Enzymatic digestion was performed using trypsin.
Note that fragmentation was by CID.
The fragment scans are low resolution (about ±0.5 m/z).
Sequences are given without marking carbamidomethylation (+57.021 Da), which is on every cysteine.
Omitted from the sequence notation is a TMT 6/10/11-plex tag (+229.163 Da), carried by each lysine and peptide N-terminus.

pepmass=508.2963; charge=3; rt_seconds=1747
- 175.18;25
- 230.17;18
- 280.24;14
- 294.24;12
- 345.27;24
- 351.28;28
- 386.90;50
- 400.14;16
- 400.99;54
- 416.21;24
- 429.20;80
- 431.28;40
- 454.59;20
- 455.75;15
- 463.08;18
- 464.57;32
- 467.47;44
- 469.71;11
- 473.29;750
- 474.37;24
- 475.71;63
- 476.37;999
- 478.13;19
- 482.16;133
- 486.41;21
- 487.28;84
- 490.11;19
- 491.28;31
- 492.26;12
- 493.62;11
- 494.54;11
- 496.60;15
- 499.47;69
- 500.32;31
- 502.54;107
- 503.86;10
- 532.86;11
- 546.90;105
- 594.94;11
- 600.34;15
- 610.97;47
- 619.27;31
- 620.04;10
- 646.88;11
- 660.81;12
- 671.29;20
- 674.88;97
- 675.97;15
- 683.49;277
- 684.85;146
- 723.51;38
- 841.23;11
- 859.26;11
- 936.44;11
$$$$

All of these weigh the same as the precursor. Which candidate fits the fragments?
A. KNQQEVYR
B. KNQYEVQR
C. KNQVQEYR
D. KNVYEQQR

The answer is D. Count of matched b and y ions: 5 for A, 7 for B, 8 for C and 12 for D.

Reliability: very high
Ion assignments: b4-H2O++ (473.29), b2-H2O+ (683.49), b4++ (482.16), precursor-H2O+++ (502.54), b5++ (546.90), b7++ (674.88), b3++ (400.99), b6++ (610.97), y3+ (431.28), y5+ (723.51), b2++ (351.28), y1+ (175.18)